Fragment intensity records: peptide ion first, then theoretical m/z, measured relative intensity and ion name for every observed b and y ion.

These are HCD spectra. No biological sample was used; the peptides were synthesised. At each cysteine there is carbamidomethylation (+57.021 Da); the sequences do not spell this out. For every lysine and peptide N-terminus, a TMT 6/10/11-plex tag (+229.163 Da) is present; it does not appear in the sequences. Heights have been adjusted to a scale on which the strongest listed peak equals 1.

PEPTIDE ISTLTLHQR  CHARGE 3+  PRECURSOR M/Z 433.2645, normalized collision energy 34
```text
1) 175.119[0.34] = y1+
2) 220.622[0.43] = y3++
3) 277.164[0.15] = y4++
4) 303.178[0.33] = y2+
5) 327.688[0.11] = y5++
6) 343.254[0.14] = b1+
7) 384.230[0.02] = y6++
8) 430.286[0.25] = b2+
9) 440.236[1.00] = y3+
10) 531.334[0.94] = b3+
11) 553.320[0.50] = y4+
12) 644.418[0.40] = b4+
13) 654.368[0.56] = y5+
14) 745.466[0.25] = b5+
15) 767.452[0.04] = y6+
16) 858.550[0.05] = b6+
17) 955.532[0.02] = y8+
```

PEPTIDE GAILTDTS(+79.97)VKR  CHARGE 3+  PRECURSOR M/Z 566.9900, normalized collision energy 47
```text
1) 175.119[0.66] = y1+
2) 266.692[0.07] = y2++
3) 287.192[0.30] = b1+
4) 316.226[0.07] = y3++
5) 358.229[1.00] = b2+
6) 471.313[0.85] = b3+
7) 532.377[0.01] = y2+
8) 584.397[0.28] = b4+
9) 685.445[0.06] = b5+
10) 800.472[0.15] = b6+
```

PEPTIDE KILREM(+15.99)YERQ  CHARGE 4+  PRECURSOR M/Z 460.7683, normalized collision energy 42
```text
1) 147.076[0.21] = y1+
2) 294.218[0.47] = b1++
3) 303.178[0.38] = y2+
4) 323.904[0.35] = b4+++
5) 350.760[1.00] = b2++
6) 366.918[0.16] = b5+++
7) 407.302[0.64] = b3++
8) 415.930[0.04] = b6+++
9) 432.220[0.33] = y3+
10) 485.352[0.05] = b4++
11) 513.299[0.05] = b8+++
12) 549.874[0.04] = b5++
13) 587.428[0.04] = b1+
14) 595.283[0.43] = y4+
```

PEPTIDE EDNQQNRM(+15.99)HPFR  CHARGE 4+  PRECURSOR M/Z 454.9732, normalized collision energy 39
```text
1) 175.119[0.34] = y1+
2) 210.124[0.71] = y3++
3) 278.653[0.03] = y4++
4) 287.150[0.01] = y6+++
5) 322.187[0.49] = y2+
6) 352.171[0.02] = y5++
7) 359.213[0.22] = b1+
8) 419.240[1.00] = y3+
9) 430.221[0.05] = y6++
10) 474.240[0.66] = b2+
11) 487.243[0.05] = y7++
12) 551.272[0.06] = y8++
13) 556.299[0.06] = y4+
14) 557.776[0.29] = b7++
15) 588.283[0.29] = b3+
16) 615.301[0.01] = y9++
17) 631.293[0.03] = b8++
18) 703.334[0.01] = y5+
19) 716.341[0.06] = b4+
20) 844.400[0.01] = b5+
21) 958.443[0.01] = b6+
```

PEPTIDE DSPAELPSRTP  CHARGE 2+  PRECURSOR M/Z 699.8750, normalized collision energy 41
```text
1) 116.071[0.08] = y1+
2) 217.118[0.04] = y2+
3) 345.197[0.41] = b1+
4) 432.229[0.25] = b2+
5) 557.304[0.13] = y5+
6) 591.819[0.15] = b9++
7) 600.319[0.20] = b4+
8) 642.343[0.04] = b10++
9) 670.388[0.23] = y6+
10) 729.362[1.00] = b5+
11) 842.446[0.48] = b6+
12) 870.468[0.08] = y8+
13) 939.498[0.04] = b7+
14) 967.521[0.26] = y9+
15) 1026.531[0.03] = b8+
16) 1054.553[0.58] = y10+
```

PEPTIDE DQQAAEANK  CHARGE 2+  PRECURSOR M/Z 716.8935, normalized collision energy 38
```text
1) 345.197[1.00] = b1+
2) 376.276[0.80] = y1+
3) 473.256[0.57] = b2+
4) 490.319[0.52] = y2+
5) 561.356[0.75] = y3+
6) 601.314[0.81] = b3+
7) 672.351[0.78] = b4+
8) 690.398[0.50] = y4+
9) 743.389[0.55] = b5+
10) 761.435[0.59] = y5+
11) 832.473[0.36] = y6+
12) 872.431[0.92] = b6+
13) 943.468[0.46] = b7+
14) 1088.590[0.33] = y8+
```

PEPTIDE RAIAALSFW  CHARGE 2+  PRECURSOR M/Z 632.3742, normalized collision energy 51
```text
1) 205.097[0.58] = y1+
2) 321.218[0.48] = b4++
3) 352.166[0.12] = y2+
4) 356.737[0.34] = b5++
5) 386.271[0.52] = b1+
6) 413.279[0.13] = b6++
7) 457.308[0.26] = b2+
8) 570.393[0.37] = b3+
9) 641.430[1.00] = b4+
10) 712.467[0.73] = b5+
11) 825.551[0.09] = b6+
```

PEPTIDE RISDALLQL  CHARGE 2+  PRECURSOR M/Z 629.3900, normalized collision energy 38
```text
1) 132.102[0.09] = y1+
2) 260.160[0.18] = y2+
3) 351.211[0.75] = b4++
4) 373.245[0.03] = y3+
5) 386.729[0.48] = b5++
6) 443.271[1.00] = b6++
7) 499.813[0.76] = b7++
8) 563.843[0.59] = b8++
9) 586.387[0.01] = b3+
10) 701.414[0.28] = b4+
11) 772.451[0.23] = b5+
12) 885.536[0.46] = b6+
13) 998.620[0.28] = b7+
14) 1126.678[0.03] = b8+
```

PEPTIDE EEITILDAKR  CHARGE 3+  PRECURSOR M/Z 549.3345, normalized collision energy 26
```text
1) 175.119[0.11] = y1+
2) 302.211[1.00] = y3++
3) 359.213[0.03] = b1+
4) 359.724[0.04] = y4++
5) 416.266[0.02] = y5++
6) 523.332[0.02] = y7++
7) 579.874[0.10] = y8++
8) 601.339[0.04] = b3+
9) 644.395[0.07] = y9++
10) 702.387[0.11] = b4+
11) 736.442[0.20] = b9++
12) 815.471[0.10] = b5+
13) 1043.582[0.34] = b7+
```

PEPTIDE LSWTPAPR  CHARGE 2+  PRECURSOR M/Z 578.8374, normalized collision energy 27
```text
1) 175.119[0.39] = y1+
2) 272.172[0.32] = y2+
3) 343.209[0.04] = y3+
4) 343.254[1.00] = b1+
5) 430.286[0.36] = b2+
6) 440.262[0.39] = y4+
7) 541.309[0.25] = y5+
8) 616.366[0.25] = b3+
9) 717.413[0.59] = b4+
10) 727.389[0.16] = y6+
11) 814.421[0.71] = y7+
12) 885.503[0.66] = b6+
13) 982.556[0.04] = b7+
```

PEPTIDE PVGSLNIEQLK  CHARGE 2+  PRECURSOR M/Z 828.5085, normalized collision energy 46
```text
1) 327.223[0.11] = b1+
2) 376.276[0.87] = y1+
3) 426.291[0.55] = b2+
4) 483.313[0.50] = b3+
5) 489.360[0.36] = y2+
6) 570.345[0.82] = b4+
7) 617.418[0.19] = y3+
8) 683.429[0.39] = b5+
9) 746.461[0.16] = y4+
10) 797.472[1.00] = b6+
11) 859.545[0.07] = y5+
12) 910.556[0.16] = b7+
13) 973.588[0.04] = y6+
14) 1039.599[0.15] = b8+
15) 1086.672[0.02] = y7+
16) 1167.657[0.03] = b9+
17) 1230.725[0.02] = y9+
```

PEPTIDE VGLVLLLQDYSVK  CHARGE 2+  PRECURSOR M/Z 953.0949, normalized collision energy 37
```text
1) 329.239[0.42] = b1+
2) 376.276[0.80] = y1+
3) 386.260[0.42] = b2+
4) 475.344[0.28] = y2+
5) 499.344[0.90] = b3+
6) 562.376[0.35] = y3+
7) 598.413[1.00] = b4+
8) 711.497[0.87] = b5+
9) 725.440[0.67] = y4+
10) 824.581[0.65] = b6+
11) 840.466[0.24] = y5+
12) 937.665[0.27] = b7+
13) 968.525[0.28] = y6+
14) 1065.723[0.09] = b8+
15) 1081.609[0.30] = y7+
16) 1180.750[0.22] = b9+
17) 1194.693[0.22] = y8+
18) 1307.777[0.21] = y9+
19) 1343.814[0.05] = b10+
20) 1406.846[0.10] = y10+
21) 1430.846[0.05] = b11+
22) 1519.930[0.02] = y11+
23) 1529.914[0.02] = b12+
24) 1576.951[0.10] = y12+
```

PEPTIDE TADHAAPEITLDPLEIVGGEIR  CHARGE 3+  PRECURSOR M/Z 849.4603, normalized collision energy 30
```text
1) 175.119[0.03] = y1+
2) 288.203[0.06] = y2+
3) 327.674[0.23] = b4++
4) 363.193[0.26] = b5++
5) 398.711[0.35] = b6++
6) 447.238[0.03] = b7++
7) 474.267[0.03] = y4+
8) 511.759[0.42] = b8++
9) 517.282[0.15] = b3+
10) 531.289[0.14] = y5+
11) 541.814[0.10] = y10++
12) 568.301[0.24] = b9++
13) 618.825[0.17] = b10++
14) 630.357[0.15] = y6+
15) 654.341[0.12] = b4+
16) 675.367[0.05] = b11++
17) 725.378[0.29] = b5+
18) 732.880[0.42] = b12++
19) 743.441[0.15] = y7+
20) 781.407[0.03] = b13++
21) 796.415[0.77] = b6+
22) 837.949[0.02] = b14++
23) 872.484[0.15] = y8+
24) 875.983[0.07] = y16++
25) 902.470[0.06] = b15++
26) 911.501[0.01] = y17++
27) 959.012[0.02] = b16++
28) 985.568[0.07] = y9+
29) 1008.546[0.01] = b17++
30) 1022.510[0.05] = b8+
31) 1082.620[1.00] = y10+
32) 1135.594[0.04] = b9+
33) 1197.647[0.39] = y11+
34) 1236.642[0.02] = b10+
35) 1310.731[0.16] = y12+
36) 1349.726[0.02] = b11+
37) 1411.779[0.20] = y13+
38) 1464.753[0.10] = b12+
39) 1524.863[0.06] = y14+
40) 1653.906[0.02] = y15+
41) 1750.958[0.08] = y16+
```